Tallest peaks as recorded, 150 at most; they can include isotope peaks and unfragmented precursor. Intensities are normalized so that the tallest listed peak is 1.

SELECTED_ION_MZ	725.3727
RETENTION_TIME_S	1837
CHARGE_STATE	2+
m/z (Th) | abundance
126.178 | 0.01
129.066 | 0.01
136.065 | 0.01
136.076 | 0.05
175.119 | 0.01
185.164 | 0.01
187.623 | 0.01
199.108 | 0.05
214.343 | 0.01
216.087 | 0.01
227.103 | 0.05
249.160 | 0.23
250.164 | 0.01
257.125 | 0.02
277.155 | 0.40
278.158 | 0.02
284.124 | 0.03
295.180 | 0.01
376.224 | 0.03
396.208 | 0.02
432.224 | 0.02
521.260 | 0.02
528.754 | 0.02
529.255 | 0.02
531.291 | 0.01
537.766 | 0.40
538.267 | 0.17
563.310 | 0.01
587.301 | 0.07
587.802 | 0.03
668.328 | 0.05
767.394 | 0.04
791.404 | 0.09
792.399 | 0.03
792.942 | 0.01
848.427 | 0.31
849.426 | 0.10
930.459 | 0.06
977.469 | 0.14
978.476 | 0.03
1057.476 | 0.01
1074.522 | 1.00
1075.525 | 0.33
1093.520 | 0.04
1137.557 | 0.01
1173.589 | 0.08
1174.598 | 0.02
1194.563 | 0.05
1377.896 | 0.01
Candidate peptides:
- YLVPQ[Deamidated]GPYVQER | confident, 99%
PTMs: deamidation on Q5; Formula: C67H100N16O20; Precursor mass error: +0.6 ppm; Explained intensity: 89%; Bond coverage: 8 of 11; Species: Ferrimicrobium acidiphilum
Assigned peaks: 136.076 [Imm-Y] | 175.119 [y1] | 199.108 [int. PQ[Deamidated]-CO] | 227.103 [int. PQ[Deamidated]] | 249.160 [a2] | 250.164 [a2 13C] | 277.155 [b2] | 278.158 [b2 13C] | 284.124 [int. PQ[Deamidated]G] | 376.224 [b3] | 396.208 [y6²⁺] | 432.224 [y3] | 528.754 [y9-H2O²⁺] | 529.255 [y9-H2O²⁺ 13C] | 531.291 [y4] | 537.766 [y9²⁺] | 538.267 [y9²⁺ 13C] | 587.301 [y10²⁺] | 587.802 [y10²⁺ 13C] | 791.404 [y6] | 848.427 [y7] | 849.426 [y7 13C] | 977.469 [y8] | 978.476 [y8 13C] | 1074.522 [y9] | 1075.525 [y9 13C] | 1173.589 [y10] | 1174.598 [y10 13C]

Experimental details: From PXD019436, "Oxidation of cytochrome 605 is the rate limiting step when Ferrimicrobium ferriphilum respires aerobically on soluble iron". The sample was obtained from Ferrimicrobium acidiphilum DSM 19497. Recorded for this sample: strain: DSM 19497; material: cells. Proteolysis was carried out with trypsin. The measurements used Orbitrap Fusion as the mass spectrometer and HCD for fragmentation.